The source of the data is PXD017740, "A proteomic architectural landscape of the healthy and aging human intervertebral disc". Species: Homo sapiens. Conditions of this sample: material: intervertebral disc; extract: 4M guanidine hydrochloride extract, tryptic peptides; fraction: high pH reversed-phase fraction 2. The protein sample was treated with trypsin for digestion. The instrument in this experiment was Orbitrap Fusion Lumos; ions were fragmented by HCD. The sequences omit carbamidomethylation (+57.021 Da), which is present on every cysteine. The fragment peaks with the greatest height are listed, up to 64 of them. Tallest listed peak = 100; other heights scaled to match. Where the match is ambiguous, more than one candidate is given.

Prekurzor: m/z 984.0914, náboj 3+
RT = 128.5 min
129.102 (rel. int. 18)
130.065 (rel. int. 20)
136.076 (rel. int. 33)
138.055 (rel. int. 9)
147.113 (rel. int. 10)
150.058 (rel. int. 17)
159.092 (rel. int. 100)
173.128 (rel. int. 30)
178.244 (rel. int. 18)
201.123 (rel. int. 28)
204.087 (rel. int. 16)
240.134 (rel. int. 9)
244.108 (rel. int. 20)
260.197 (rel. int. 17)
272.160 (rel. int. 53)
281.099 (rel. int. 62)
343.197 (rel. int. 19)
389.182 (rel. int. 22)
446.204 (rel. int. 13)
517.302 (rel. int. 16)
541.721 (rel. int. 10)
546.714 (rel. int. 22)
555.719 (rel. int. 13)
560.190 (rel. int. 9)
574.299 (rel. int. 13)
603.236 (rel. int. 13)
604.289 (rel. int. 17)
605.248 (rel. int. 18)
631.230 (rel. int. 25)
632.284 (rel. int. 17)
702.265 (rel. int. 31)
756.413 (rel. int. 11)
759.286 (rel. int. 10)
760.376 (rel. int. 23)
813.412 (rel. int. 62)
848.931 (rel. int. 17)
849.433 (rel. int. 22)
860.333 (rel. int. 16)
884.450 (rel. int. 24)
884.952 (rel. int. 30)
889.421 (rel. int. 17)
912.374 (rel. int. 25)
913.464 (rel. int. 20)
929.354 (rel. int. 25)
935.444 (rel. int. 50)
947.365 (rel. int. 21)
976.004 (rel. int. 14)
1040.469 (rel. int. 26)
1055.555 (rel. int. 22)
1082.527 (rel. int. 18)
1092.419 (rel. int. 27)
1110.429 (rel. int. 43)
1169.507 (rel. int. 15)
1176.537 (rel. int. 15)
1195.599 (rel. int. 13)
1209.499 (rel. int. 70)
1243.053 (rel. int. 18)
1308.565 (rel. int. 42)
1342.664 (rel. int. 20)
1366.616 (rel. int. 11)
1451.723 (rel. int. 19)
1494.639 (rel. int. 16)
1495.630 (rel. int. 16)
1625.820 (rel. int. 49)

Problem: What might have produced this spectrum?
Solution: CFDHAAGTSYVVGETWEKPYQGWMM (confidence 99%)

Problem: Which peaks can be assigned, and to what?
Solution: {"y1": 150.06, "y2": 281.10, "y7": 912.37, "y8": 1040.47, "y9": 1169.51, "b4": 560.19, "b5": 631.23, "b6": 702.27, "b7": 759.29, "b8": 860.33, "b9": 947.37, "b10": 1110.43, "b10^2+": 555.72, "b11": 1209.50, "b11^2+": 605.25, "b12": 1308.57, "b14": 1494.64, "b9-18": 929.35, "b10-18": 1092.42, "b10-18^2+": 546.71, "a5": 603.24, "int. GW": 244.11, "int. PYQ": 389.18, "int. PYQG": 446.20, "int. PYQGW": 632.28, "imm. Y": 136.08, "imm. W": 159.09, "b14 isotope": 1495.63}

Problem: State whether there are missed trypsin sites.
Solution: It has none.

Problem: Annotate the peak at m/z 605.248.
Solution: m/z: 605.248 | Ion: b11^2+ | Description: the first 11 residues (CFDHAAGTSYV), charge 2+

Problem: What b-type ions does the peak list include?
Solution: b4, b5, b6, b7, b8, b9, b10, b11, b12 and b14.